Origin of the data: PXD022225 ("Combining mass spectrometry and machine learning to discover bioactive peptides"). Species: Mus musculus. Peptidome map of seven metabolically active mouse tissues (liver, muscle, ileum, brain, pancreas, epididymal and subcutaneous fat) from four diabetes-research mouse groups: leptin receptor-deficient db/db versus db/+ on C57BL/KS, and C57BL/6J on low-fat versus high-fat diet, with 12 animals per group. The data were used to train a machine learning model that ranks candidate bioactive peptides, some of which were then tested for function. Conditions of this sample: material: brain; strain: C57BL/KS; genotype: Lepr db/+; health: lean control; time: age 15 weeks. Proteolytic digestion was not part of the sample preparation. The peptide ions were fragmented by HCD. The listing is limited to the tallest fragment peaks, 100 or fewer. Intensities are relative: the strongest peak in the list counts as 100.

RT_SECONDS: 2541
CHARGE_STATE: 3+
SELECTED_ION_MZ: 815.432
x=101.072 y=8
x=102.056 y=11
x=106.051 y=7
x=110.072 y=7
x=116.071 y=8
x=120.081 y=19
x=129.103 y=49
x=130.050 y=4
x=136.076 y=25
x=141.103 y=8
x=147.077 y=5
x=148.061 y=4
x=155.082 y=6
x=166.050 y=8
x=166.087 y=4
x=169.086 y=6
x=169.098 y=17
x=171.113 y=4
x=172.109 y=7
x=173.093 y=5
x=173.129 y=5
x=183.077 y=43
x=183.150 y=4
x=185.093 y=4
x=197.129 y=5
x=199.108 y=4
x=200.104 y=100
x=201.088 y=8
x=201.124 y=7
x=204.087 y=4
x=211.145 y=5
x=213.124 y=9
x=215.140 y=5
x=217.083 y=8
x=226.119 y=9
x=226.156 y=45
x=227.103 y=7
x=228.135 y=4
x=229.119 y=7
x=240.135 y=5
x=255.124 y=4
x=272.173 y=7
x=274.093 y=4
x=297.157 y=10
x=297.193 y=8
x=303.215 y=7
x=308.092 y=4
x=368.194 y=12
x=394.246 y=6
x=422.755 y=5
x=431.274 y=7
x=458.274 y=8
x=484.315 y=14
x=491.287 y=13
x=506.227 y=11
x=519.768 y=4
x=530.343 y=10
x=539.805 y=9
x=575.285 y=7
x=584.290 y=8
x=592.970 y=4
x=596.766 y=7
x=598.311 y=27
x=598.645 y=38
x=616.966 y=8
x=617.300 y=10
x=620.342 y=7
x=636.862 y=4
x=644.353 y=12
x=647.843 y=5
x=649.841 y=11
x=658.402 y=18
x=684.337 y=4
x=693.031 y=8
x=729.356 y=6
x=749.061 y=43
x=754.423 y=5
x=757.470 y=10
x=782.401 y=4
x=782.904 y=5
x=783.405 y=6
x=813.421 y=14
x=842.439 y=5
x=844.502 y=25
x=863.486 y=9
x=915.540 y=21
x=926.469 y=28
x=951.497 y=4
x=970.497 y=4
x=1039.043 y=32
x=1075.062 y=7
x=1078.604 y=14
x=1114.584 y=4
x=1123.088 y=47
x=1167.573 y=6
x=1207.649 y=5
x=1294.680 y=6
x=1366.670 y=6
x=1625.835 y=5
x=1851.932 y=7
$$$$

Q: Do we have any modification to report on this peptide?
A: The answer is no.

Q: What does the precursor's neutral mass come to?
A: Applying (m/z − 1.00728) × 3 yields 2443.274 Da.

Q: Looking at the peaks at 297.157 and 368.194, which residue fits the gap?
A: The difference is 71.037, which corresponds to alanine (A), residue mass 71.037.

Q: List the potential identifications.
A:
* AQPAPKPEPSFSEYASVQVQRK [99%]

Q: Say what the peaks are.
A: 101.072 = imm(Q), 102.056 = imm(E), 120.081 = imm(F), 129.103 = y1-H2O, 136.076 = imm(Y), 141.103 = internal PA-CO, 169.098 = internal PA, 172.109 = a2, 183.077 = b2-NH3, 185.093 = internal PS, 199.108 = internal PE-CO, 200.104 = b2, 217.083 = internal SE, 226.119 = internal QP, 226.156 = internal PK, 227.103 = internal PE, 228.135 = internal VQ, 297.157 = b3, 297.193 = internal APK, 303.215 = y2, 368.194 = b4, 394.246 = internal PAPK, 422.755 = y7^2+, 431.274 = y3, 458.274 = y8^2+, 530.343 = y4, 539.805 = y9^2+, 620.342 = internal PAPKPE, 647.843 = y11^2+, 658.402 = y5, 749.061 = y20^3+, 757.470 = y6, 813.421 = y14^2+, 844.502 = y7, 915.540 = y8, 926.469 = y16^2+, 1039.043 = y18^2+, 1078.604 = y9, 1114.584 = y20-NH3^2+, 1123.088 = y20^2+, 1207.649 = y10, 1294.680 = y11, 1366.670 = b13, 1625.835 = y14, 1851.932 = y16